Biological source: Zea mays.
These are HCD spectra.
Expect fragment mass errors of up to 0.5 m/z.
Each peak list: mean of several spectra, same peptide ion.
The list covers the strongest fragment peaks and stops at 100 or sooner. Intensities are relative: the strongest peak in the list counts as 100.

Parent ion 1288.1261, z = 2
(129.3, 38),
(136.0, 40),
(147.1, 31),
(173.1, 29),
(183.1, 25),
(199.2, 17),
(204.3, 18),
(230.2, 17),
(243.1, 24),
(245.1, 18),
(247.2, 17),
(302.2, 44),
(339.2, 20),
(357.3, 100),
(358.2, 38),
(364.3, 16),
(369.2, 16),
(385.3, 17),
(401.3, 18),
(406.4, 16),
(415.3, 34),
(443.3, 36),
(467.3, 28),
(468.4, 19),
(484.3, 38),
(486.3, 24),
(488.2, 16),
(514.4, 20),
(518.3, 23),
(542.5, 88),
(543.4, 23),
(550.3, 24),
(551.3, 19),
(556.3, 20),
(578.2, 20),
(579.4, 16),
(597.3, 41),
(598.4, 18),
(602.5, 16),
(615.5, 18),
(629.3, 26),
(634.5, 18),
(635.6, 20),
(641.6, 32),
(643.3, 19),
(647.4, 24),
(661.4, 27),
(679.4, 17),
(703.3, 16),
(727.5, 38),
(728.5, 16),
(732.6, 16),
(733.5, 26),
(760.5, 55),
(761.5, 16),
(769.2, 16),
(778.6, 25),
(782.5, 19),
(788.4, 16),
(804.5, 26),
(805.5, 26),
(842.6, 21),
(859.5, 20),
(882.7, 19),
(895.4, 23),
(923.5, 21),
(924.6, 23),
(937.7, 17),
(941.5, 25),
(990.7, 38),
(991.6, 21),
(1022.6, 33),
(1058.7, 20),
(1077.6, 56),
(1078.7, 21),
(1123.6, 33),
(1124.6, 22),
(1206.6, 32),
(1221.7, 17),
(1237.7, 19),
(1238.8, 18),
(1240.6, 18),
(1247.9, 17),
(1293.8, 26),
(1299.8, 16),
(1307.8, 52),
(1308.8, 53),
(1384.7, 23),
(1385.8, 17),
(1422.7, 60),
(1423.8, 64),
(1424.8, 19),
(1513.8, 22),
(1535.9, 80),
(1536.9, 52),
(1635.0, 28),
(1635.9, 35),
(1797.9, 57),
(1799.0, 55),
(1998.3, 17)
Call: GDEIYTVYVIDTESGEYVGQPLK, probability 0.99
Monoisotopic mass: 2574.2377 Da
Cleavages seen: 18 of 22
What each peak is:
m/z 136.0: imm(Y)
m/z 147.1: y1
m/z 173.1: b2
m/z 302.2: b3
m/z 339.2: y3-H2O
m/z 357.3: y3
m/z 415.3: b4
m/z 542.5: y5
m/z 543.4: y5 iso1
m/z 550.3: a5
m/z 578.2: b5
m/z 641.6: y6
m/z 661.4: b6-H2O
m/z 679.4: b6
m/z 760.5: b7-H2O
m/z 761.5: b7-H2O iso1
m/z 778.6: b7
m/z 804.5: y7
m/z 923.5: b8-H2O
m/z 941.5: b8
m/z 990.7: y9
m/z 991.6: y9 iso1
m/z 1022.6: b9-H2O
m/z 1077.6: y10
m/z 1078.7: y10 iso1
m/z 1206.6: y11
m/z 1307.8: y12
m/z 1308.8: y12 iso1
m/z 1422.7: y13
m/z 1423.8: y13 iso1
m/z 1535.9: y14
m/z 1536.9: y14 iso1
m/z 1635.0: y15
m/z 1635.9: y15 iso1
m/z 1797.9: y16
m/z 1799.0: y16 iso1